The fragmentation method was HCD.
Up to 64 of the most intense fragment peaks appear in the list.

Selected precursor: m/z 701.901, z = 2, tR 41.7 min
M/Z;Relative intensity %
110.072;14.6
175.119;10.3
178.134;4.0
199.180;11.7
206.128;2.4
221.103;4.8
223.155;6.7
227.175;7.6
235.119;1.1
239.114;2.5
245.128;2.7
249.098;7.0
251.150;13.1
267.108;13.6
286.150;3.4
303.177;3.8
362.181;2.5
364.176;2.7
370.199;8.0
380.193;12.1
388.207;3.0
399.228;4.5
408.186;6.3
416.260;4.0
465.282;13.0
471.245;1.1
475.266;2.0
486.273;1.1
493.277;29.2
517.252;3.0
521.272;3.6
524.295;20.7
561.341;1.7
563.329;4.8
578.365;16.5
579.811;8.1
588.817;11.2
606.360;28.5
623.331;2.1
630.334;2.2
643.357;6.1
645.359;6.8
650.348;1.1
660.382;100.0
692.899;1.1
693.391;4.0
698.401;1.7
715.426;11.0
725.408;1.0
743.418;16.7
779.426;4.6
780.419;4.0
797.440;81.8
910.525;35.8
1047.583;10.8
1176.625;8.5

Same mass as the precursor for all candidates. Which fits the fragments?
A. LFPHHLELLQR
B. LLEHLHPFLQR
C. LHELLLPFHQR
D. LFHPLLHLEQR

Answer: B

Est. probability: 99%
Fragment matches: 175.119 is y1 | 303.177 is y2 | 416.260 is y3 | 563.329 is y4 | 660.382 is y5 | 797.440 is y6 | 399.228 is y6^2 | 910.525 is y7 | 1047.583 is y8 | 524.295 is y8^2 | 1176.625 is y9 | 588.817 is y9^2 | 645.359 is y10^2 | 227.175 is b2 | 493.277 is b4 | 606.360 is b5 | 743.418 is b6 | 286.150 is y2-NH3 | 643.357 is y5-NH3 | 780.419 is y6-NH3 | 579.811 is y9-H2O^2 | 475.266 is b4-H2O | 725.408 is b6-H2O | 199.180 is a2 | 465.282 is a4 | 578.365 is a5 | 715.426 is a6 | 692.899 is parent-H2O^2 | 693.391 is parent-NH3^2 | 223.155 is HL-CO internal | 235.119 is HP internal | 239.114 is EH-CO internal | 245.128 is PF internal | 249.098 is EH-H2O internal | 251.150 is HL internal | 267.108 is EH internal | 362.181 is LEH-H2O internal | 380.193 is LEH internal | 388.207 is HLH internal | 486.273 is PFLQ internal | 517.252 is EHLH internal | 110.072 is imm. H